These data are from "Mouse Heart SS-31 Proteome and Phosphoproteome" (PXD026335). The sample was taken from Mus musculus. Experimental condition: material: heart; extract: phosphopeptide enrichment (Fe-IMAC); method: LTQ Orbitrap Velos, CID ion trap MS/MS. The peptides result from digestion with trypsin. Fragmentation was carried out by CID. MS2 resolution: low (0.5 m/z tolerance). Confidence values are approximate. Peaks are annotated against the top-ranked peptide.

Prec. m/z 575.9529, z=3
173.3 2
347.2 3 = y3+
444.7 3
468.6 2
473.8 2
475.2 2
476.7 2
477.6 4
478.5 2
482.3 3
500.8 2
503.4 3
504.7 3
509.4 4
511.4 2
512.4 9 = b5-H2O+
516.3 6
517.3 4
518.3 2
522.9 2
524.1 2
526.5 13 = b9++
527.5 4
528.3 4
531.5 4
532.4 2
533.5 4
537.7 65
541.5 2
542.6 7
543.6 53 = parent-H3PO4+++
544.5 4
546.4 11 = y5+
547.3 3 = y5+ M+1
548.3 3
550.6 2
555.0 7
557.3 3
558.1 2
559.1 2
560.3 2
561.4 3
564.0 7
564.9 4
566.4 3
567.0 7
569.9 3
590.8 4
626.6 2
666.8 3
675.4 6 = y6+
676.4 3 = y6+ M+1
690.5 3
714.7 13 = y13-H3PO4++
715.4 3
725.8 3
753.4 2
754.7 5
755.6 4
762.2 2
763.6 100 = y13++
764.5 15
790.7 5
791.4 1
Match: TVTNNLKS[+79.9663]LEAQAEK
Est. probability: 50%
Alternatives: TVT[+79.9663]NNLKSLEAQAEK - 45%
The doubt is over which residue is modified.
Protein match: Tropomyosin alpha-1 chain (Tpm1, P58771); Taxon: Mus musculus; Observed mass: 1724.837 Da